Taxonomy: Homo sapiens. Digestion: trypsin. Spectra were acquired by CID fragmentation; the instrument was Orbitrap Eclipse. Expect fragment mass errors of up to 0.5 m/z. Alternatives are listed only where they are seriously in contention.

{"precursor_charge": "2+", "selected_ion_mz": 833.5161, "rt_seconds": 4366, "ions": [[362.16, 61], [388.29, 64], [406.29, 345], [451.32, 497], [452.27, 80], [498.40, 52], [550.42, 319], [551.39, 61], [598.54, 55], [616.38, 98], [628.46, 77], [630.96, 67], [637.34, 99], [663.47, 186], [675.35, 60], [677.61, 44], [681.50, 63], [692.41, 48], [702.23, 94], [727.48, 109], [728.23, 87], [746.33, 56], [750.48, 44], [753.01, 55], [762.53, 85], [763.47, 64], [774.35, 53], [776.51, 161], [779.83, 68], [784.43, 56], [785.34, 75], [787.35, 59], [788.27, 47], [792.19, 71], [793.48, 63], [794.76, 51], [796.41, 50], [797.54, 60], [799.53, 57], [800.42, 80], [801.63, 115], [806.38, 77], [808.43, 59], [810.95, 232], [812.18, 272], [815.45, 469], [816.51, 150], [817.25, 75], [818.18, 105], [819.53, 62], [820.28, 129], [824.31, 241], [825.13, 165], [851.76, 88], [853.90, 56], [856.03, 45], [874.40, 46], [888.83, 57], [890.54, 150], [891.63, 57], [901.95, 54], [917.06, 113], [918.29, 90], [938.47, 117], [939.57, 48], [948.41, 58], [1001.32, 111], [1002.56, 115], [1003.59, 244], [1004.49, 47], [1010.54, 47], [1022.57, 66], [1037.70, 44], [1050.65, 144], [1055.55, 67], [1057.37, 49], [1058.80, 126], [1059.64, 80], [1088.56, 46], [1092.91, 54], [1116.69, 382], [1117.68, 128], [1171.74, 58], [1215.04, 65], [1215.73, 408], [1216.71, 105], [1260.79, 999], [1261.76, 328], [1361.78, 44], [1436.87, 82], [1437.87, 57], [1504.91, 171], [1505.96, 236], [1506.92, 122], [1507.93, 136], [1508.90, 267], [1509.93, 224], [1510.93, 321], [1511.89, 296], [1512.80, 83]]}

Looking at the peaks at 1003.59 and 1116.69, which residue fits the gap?
That is a gap of 113.10, so it matches leucine or isoleucine (L/I) (residue mass 113.08).

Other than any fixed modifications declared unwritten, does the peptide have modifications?
Yes. Reportable: a TMTpro tag on the N-terminus, carbamidomethylation on C4 and a TMTpro tag on K9.

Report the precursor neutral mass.
Computed: 1665.018 Da. Method: (m/z − 1.00728) × 2.

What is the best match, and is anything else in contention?
[+304.2071]-TPLC[+57.0215]NLLVK[+304.2071]
Match probability: 99%
Other possibilities: n/a

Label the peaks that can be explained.
y1 = 451.32, y2 = 550.42, y3 = 663.47, y6 = 1050.65, y8 = 1260.79, y8++ = 630.96, b1 = 406.29, b3 = 616.38, b6 = 1003.59, b7 = 1116.69, b8 = 1215.73, b3-H2O = 598.54, y4 or b4 = 776.51, b5 or y5 = 890.54, y1 iso1 = 452.27, y2 iso1 = 551.39, b6 iso1 = 1004.49, b7 iso1 = 1117.68, b8 iso1 = 1216.71, y8 iso1 = 1261.76

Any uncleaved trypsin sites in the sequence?
Missed sites: 0.

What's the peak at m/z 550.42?
It is y2 at m/z 550.42: the last 2 residues (VK), charge 1+.

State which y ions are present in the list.
y1, y2, y3, y6 and y8.

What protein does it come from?
Protein C-mannosyl-transferase DPY19L1 (DPY19L1, Q2PZI1), residues 644 to 652.